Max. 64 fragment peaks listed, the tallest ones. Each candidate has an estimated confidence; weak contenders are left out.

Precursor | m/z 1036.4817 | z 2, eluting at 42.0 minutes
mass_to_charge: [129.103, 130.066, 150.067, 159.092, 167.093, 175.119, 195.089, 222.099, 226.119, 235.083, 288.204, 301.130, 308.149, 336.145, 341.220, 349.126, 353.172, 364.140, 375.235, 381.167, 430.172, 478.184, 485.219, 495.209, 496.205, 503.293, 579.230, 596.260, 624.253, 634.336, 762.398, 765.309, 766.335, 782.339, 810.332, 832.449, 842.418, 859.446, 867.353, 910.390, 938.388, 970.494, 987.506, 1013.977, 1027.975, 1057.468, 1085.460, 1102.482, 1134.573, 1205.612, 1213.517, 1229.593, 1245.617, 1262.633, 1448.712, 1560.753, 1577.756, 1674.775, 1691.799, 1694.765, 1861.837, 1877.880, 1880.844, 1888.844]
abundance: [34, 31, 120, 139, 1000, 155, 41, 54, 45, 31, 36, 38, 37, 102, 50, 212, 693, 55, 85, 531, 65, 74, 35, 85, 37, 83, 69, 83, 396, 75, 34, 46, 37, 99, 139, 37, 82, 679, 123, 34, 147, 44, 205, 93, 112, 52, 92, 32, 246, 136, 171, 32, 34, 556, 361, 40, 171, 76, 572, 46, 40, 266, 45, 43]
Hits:
1. H(+57.02)WNEWGAFQPQMQSLR, probability 0.50
2. (+57.02)-HWNEWGAFQPQMQSLR, probability 0.40
The site of the modification is ambiguous.
Protein match: Beta-crystallin B1 (CRYBB1, P53674); Residues: 215-230
What each peak is for the leading candidate: 167.093 [a1], 353.172 [a2], 859.446 [y7], 1691.799 [y14], 1262.633 [y11], 381.167 [b2], 624.253 [b4], 1448.712 [y12], 1877.880 [y15], 1134.573 [y9], 987.506 [y8], 1577.756 [y13], 1213.517 [b9], 175.119 [y1], 938.388 [b7], 810.332 [b5], 159.092 [Imm-W], 1205.612 [y10], 867.353 [b6], 1027.975 [precursor-17^2], 782.339 [a5], 1085.460 [b8], 495.209 [b3], 375.235 [y3], 596.260 [a4], 503.293 [y4], 842.418 [y7-17], 1674.775 [y14-17], 634.336 [y5], 478.184 [b3-17], 430.172 [internal-WNE], 1057.468 [a8], 226.119 [internal-QP], 301.130 [internal-WN], 288.204 [y2], 485.219 [internal-QPQM], 1245.617 [y11-17], 762.398 [y6], 910.390 [a7]

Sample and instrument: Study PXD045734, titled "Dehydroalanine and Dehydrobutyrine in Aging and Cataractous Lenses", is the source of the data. Sample from Homo sapiens. The sample: material: lens fiber cells; extract: urea-insoluble fraction. The sample was digested using trypsin. Measured on Q Exactive (HCD).